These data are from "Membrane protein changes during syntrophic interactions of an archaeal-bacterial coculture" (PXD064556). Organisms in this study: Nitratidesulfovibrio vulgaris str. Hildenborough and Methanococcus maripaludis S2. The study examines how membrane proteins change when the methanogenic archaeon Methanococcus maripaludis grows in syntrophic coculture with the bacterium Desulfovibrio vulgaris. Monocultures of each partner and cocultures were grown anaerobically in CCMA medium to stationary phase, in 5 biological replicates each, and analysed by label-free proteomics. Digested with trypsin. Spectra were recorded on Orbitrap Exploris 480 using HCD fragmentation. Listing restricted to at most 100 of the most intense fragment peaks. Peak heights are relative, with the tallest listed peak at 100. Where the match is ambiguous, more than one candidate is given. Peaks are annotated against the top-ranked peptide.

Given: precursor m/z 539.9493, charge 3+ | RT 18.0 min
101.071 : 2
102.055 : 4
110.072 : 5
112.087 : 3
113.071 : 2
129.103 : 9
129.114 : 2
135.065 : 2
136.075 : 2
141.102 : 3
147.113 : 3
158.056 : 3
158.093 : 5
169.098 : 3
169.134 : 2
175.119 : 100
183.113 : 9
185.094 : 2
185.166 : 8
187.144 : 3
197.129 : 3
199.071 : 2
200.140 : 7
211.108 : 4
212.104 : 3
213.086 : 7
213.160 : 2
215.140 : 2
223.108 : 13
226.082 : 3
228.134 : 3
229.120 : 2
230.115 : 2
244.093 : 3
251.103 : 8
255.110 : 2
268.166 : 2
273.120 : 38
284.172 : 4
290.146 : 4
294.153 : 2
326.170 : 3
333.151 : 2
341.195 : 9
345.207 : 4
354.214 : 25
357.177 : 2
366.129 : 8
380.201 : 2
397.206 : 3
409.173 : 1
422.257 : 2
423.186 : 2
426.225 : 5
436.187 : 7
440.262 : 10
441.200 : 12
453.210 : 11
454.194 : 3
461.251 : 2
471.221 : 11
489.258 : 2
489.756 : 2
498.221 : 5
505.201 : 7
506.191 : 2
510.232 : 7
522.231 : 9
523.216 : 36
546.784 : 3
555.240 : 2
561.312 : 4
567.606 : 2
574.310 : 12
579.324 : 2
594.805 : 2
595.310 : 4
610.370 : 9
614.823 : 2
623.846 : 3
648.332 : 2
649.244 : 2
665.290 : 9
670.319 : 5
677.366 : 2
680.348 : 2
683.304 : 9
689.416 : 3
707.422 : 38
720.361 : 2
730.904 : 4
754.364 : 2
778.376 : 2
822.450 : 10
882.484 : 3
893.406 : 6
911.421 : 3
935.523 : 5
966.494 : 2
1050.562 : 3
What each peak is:
147.113,y1+
284.172,y2+
341.195,y3+
440.262,y4+
610.370,y6+
707.422,y7+
354.214,y7++
822.450,y8+
935.523,y9+
1050.562,y10+
574.310,y11++
228.134,b2+
357.177,b3+
471.221,b4+
683.304,b6+
911.421,b8+
129.103,y1-H2O+
211.108,b2-NH3+
453.210,b4-H2O+
454.194,b4-NH3+
665.290,b6-H2O+
778.376,b7-H2O+
893.406,b8-H2O+
101.071,a1+
200.140,a2+
268.166,internal PAV
326.170,internal PDL
397.206,internal LDPA
441.200,internal PDLD
561.312,internal PAVVGH
102.055,imm(E)
110.072,imm(H)
Top hit: QVENPDLDPAVVGHK
Match confidence: confident
Mods: none; Formula: C70H112N20O24; Monoisotopic mass: 1616.8158 Da; Mass error: +6.3 ppm; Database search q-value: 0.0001; Organism: Methanococcus maripaludis